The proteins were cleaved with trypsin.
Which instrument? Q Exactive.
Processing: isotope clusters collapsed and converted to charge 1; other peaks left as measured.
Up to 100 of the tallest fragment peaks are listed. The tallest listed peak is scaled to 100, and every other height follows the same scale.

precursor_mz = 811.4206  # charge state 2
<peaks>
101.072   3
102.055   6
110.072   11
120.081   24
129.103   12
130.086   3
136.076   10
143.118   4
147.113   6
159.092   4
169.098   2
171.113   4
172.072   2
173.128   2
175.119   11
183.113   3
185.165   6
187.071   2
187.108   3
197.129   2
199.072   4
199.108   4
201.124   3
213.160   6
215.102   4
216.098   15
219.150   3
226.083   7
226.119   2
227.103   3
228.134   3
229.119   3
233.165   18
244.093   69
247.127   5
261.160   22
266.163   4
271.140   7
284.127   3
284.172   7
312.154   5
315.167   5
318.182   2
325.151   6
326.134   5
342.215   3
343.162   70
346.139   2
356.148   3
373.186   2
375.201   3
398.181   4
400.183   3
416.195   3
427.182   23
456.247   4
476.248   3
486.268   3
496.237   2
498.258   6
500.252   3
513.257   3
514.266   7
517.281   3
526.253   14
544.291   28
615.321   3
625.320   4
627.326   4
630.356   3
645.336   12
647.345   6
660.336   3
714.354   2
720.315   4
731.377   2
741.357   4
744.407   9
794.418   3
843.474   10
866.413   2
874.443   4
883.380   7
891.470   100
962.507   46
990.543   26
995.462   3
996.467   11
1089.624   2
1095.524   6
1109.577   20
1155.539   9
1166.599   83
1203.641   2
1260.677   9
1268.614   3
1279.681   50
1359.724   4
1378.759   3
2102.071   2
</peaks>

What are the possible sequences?
NEVIGFAPFTGSGAVR - secure

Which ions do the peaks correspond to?
891.470 is y9, 1166.599 is y12, 343.162 is b3, 244.093 is b2, 1279.681 is y13, 962.507 is y10, 120.081 is F immonium, 1109.577 is y11, 216.098 is a2, 175.119 is y1, 226.083 is b2-H2O, 185.165 is int(VI-CO), 102.055 is E immonium, 213.160 is int(VI), 325.151 is b3-H2O, 647.345 is y7, 326.134 is b3-NH3, 315.167 is a3, 874.443 is y9-NH3, 456.247 is b4, 143.118 is int(IG-CO), 171.113 is int(IG), 201.124 is int(EV-CO), 1378.759 is y14, 228.134 is int(GAV), 794.418 is y8, 660.336 is b6, 229.119 is int(EV), 318.182 is int(IGF), 731.377 is b7, 169.098 is int(AP), 373.186 is int(GFAP), 714.354 is b7-NH3, 496.237 is b5-NH3

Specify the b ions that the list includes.
b2, b3, b4, b6 and b7.

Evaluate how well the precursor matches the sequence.
Theoretical m/z 811.4203; mass error +0.4 ppm.

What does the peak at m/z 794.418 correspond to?
The identity of the m/z 794.418 peak is y8: the last 8 residues (FTGSGAVR), charge 1+.

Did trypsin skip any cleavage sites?
None present.